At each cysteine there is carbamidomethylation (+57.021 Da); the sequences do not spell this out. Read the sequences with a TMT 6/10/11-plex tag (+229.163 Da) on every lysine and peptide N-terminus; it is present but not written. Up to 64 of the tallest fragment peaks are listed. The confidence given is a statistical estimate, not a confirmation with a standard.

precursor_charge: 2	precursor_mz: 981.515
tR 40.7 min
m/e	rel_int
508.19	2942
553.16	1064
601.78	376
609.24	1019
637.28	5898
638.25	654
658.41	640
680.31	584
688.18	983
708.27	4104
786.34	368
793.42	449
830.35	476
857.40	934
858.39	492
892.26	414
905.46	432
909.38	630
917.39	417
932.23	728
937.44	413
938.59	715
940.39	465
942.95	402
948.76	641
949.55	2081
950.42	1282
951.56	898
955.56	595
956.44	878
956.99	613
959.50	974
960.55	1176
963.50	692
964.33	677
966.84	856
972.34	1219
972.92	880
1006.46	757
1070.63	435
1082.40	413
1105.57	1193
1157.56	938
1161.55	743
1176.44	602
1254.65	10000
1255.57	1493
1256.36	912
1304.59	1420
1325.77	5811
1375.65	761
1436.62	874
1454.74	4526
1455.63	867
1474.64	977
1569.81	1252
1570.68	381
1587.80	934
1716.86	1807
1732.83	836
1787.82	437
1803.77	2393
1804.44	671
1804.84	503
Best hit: YDEAPSNVAQAVIEAR, near certain
PTMs: only the fixed ones
Calculated mass: 1961.0057 Da
Bonds covered: 15 of 15
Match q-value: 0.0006
Protein match: Elongation factor G (fusA, P0A6N0)
Stretches of unproven order: none
Matched peaks: 1254.65 [y12], 637.28 [b3], 1325.77 [y13], 1454.74 [y14], 708.27 [b4], 508.19 [b2], 1716.86 [b14], 1255.57 [y12 iso1], 1304.59 [b10], 1569.81 [y15], 972.34 [prec-H2O 2+], 1105.57 [b8], 609.24 [a3], 1474.64 [b12], 1157.56 [y11], 1587.80 [b13], 857.40 [y8], 956.44 [y9], 1455.63 [y14 iso1], 1375.65 [b11], 1006.46 [b7], 938.59 [y9-H2O], 638.25 [b3 iso1], 658.41 [y6], 1176.44 [b9], 680.31 [a4], 858.39 [y8 iso1], 1787.82 [b15], 1070.63 [y10], 892.26 [b6], 786.34 [y7]

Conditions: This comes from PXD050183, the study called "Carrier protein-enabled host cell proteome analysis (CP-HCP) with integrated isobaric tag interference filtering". The sample analysed here came from Escherichia coli. Recorded for this sample: strain: DH5-alpha; material: cell lysate digest; medium: LB broth. Proteins were proteolysed with trypsin. Fragmentation by CID; spectra measured on Orbitrap Fusion. Fragment tolerance: 0.5 m/z.